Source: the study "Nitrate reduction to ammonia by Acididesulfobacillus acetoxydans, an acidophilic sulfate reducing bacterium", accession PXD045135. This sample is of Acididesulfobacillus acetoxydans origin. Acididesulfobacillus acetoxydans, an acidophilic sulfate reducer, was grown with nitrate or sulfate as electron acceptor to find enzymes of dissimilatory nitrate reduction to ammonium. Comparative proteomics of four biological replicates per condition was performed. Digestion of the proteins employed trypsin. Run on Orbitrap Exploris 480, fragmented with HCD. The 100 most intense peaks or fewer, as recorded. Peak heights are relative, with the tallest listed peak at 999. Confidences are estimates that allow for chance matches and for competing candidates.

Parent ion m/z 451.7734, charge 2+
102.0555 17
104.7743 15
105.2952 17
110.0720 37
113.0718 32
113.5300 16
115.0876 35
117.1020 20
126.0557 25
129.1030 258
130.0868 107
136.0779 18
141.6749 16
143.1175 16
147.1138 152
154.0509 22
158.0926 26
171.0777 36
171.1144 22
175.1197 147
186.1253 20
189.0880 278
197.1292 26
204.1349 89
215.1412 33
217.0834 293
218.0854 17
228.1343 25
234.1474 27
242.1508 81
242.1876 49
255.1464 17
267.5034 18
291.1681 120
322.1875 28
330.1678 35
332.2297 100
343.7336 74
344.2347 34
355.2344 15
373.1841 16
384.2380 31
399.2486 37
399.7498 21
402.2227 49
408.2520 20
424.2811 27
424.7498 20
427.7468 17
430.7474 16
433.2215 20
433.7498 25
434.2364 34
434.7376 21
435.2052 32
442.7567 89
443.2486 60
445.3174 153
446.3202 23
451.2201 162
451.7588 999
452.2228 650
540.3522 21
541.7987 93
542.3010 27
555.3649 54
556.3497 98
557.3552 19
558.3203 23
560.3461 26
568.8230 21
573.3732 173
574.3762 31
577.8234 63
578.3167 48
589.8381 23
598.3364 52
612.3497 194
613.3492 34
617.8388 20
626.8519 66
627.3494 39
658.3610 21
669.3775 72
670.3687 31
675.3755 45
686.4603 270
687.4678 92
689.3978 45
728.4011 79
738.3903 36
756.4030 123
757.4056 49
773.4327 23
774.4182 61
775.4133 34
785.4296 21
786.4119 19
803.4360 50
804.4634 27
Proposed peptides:
#1 SEIQLKGK [confident]
Formula: C39H71N11O13; Calculated mass: 901.5233 Da; Precursor error: +9.9 ppm; Intensity explained: 36%; From protein: BON domain protein (DEACI_2082, A0A8S0Y300); Protein positions: 141-148; Taxon: Acididesulfobacillus acetoxydans
Assigned peaks: 102.0555: imm(E), 129.1030: y1-18, 130.0868: y1-17, 147.1138: y1, 186.1253: y2-18, 189.0880: a2, 204.1349: y2, 217.0834: b2, 218.0854: b2 M+1, 242.1508: int(IQ), 242.1876: int(LK), 330.1678: b3, 332.2297: y3, 343.7336: y6^2, 344.2347: y6^2 M+1, 355.2344: int(IQL), 399.2486: y7-18^2, 399.7498: y7-18^2 M+1, 408.2520: y7^2, 445.3174: y4, 446.3202: y4 M+1, 556.3497: y5-17, 557.3552: y5-17 M+1, 573.3732: y5, 574.3762: y5 M+1, 686.4603: y6, 687.4678: y6 M+1